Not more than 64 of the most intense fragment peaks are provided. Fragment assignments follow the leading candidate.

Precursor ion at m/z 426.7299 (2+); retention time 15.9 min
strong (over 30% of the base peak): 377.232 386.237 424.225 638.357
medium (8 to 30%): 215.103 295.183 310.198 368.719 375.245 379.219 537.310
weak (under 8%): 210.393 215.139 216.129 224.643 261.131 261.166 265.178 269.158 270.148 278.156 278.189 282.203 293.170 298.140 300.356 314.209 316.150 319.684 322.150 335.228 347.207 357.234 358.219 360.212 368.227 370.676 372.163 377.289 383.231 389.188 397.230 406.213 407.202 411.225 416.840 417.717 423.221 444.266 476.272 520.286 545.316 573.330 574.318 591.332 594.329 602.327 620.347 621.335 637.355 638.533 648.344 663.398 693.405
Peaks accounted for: 295.183 = y2 +NR(+6), 424.225 = y3 +E, 537.310 = y4 +L, 269.158 = y4 2+, 638.357 = y5 +T, 319.684 = y5 2+, 215.103 = b2 +DV, 316.150 = b3 +T, 278.156 = y2-NH3, 406.213 = y3-H2O, 407.202 = y3-NH3, 520.286 = y4-NH3, 620.347 = y5-H2O, 621.335 = y5-NH3, 360.212 = y6-H2O 2+, 298.140 = b3-H2O, 411.225 = b4-H2O, 215.139 = int TL, 314.209 = int VTL
Sequence: DVTLENR(+6)
Confidence: near certain
Next best: none
Chemical formula: C28[13C]6H59N11O14 | Precursor error: +1.0 ppm | Bond coverage: 4 of 6 | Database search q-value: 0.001 | From protein: Serine--tRNA ligase, cytoplasmic (SARS1, P49591) | Residues: 499-505 | Species: Homo sapiens

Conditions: organism=Homo sapiens. Sample details: strain: Jurkat (CD22BBz CAR clone) co-incubated with NALM6; material: cells; time: 15 min co-incubation; extract: phosphopeptides (TiO2 and Fe-NTA enrichment); fraction: high pH fraction 6. Digestion of the proteins employed trypsin. Instrument and fragmentation method: Q Exactive HF-X, HCD.